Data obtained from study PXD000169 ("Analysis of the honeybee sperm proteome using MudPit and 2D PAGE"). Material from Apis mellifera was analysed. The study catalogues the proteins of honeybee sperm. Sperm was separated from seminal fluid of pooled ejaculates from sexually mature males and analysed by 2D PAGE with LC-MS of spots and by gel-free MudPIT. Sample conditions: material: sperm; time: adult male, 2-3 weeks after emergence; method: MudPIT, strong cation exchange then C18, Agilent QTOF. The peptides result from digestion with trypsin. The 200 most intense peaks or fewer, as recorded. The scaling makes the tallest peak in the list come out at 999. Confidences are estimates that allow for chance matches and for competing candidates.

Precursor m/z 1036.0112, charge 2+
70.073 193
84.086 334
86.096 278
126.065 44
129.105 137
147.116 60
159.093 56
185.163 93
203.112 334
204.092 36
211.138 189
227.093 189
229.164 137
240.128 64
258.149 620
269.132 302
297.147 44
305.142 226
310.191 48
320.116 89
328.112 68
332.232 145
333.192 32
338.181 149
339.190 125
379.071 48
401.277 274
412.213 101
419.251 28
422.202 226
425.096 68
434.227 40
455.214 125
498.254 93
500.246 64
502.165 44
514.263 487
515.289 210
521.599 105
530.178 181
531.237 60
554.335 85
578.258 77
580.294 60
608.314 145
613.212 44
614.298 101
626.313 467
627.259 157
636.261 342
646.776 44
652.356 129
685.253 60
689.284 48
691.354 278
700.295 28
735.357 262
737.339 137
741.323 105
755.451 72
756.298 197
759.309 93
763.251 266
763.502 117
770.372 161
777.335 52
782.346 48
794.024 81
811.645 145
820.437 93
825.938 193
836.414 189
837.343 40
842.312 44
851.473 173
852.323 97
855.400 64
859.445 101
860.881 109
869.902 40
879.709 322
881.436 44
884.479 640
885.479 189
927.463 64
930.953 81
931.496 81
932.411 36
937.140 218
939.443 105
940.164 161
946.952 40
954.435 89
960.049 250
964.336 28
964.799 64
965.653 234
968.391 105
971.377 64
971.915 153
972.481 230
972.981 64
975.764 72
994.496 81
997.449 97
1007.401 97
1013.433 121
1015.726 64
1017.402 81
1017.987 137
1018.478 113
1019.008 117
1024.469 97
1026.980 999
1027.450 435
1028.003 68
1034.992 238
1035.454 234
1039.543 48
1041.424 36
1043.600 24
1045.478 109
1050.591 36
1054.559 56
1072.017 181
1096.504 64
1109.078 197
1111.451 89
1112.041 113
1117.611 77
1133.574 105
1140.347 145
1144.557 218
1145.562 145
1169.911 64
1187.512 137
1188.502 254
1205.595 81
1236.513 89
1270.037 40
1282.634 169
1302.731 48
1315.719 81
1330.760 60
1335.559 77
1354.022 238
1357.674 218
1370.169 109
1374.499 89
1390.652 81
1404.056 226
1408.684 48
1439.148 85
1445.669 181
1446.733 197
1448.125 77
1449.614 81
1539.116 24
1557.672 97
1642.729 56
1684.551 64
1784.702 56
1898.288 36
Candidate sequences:
1. ERIDIEKPYWDQSTYK, 90%
Modifications: none
Theoretical neutral mass: 2070.0058 Da
Intensity explained: 26%
Backbone bonds with an ion: 8 of 15
Protein: Sidoreflexin (408539, A0A7M7R4H7)
Location: 4-19
Precursor neutral mass: 2070.008 Da
Stretches of unproven order: E1-D4, I5-K7, P8-Y9, S13-T14
Fragment matches: 86.096: immonium L/I, 147.116: y1, 258.149: a2, 269.132: b2-NH3, 498.254: y4, 514.263: b4, 608.314: y5-H2O, 626.313: y5, 741.323: y6, 770.372: y12-H2O++, 881.436: b14++, 884.479: b7, 885.479: b7 isotope, 954.435: b15-NH3++, 1026.980: prec-H2O++, 1027.450: prec-NH3++, 1144.557: b9, 1145.562: b9 isotope, 1187.512: y9, 1445.669: b11, 1642.729: b13-H2O